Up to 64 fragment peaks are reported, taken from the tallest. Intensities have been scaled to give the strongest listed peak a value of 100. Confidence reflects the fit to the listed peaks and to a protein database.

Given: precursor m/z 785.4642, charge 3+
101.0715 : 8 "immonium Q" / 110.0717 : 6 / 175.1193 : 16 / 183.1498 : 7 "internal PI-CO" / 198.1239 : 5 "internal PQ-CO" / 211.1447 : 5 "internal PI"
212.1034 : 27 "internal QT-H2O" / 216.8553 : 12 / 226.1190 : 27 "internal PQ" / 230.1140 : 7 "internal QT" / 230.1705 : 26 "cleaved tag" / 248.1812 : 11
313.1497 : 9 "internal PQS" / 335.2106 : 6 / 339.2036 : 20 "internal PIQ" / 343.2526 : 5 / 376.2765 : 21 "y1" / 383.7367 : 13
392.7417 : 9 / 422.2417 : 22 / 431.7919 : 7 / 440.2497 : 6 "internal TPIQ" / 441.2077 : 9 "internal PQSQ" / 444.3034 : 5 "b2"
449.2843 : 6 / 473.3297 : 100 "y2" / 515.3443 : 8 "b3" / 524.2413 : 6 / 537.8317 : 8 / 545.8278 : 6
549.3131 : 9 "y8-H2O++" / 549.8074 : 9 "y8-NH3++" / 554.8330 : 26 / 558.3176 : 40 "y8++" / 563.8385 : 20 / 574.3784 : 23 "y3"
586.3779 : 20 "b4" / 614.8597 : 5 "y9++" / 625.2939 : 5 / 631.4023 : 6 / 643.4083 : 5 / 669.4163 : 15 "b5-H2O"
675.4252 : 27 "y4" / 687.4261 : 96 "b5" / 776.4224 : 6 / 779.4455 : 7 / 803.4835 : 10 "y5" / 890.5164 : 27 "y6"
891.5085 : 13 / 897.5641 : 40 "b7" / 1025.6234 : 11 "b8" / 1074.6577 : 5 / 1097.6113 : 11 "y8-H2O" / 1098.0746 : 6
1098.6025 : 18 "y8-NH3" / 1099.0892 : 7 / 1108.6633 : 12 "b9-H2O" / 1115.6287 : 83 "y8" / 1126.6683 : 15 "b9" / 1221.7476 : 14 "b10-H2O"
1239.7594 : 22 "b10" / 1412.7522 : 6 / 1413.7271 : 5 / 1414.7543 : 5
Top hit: [+229.1629]-TIAATPIQTLPQSQTTPK[+229.1629] (99%)
Mods: a TMT 6/10/11-plex tag on the N-terminus and a TMT 6/10/11-plex tag on K18
Formula: C99[13C]8H182N24[15N]2O32
Backbone bonds with an ion: 14 of 17
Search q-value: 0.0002
Protein's organism: Rattus norvegicus
Residues whose order the peaks leave open: T1-I2, P6-I7, P11-Q12

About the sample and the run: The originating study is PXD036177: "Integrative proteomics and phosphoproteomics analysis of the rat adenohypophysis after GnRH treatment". The sample material stems from Rattus norvegicus. Conditions of this sample: material: adenohypophysis; multiplexed conditions: negative control and GnRH (gonadorelin) treated. Digestion protease: trypsin. Acquisition details: instrument Q Exactive HF, fragmentation HCD.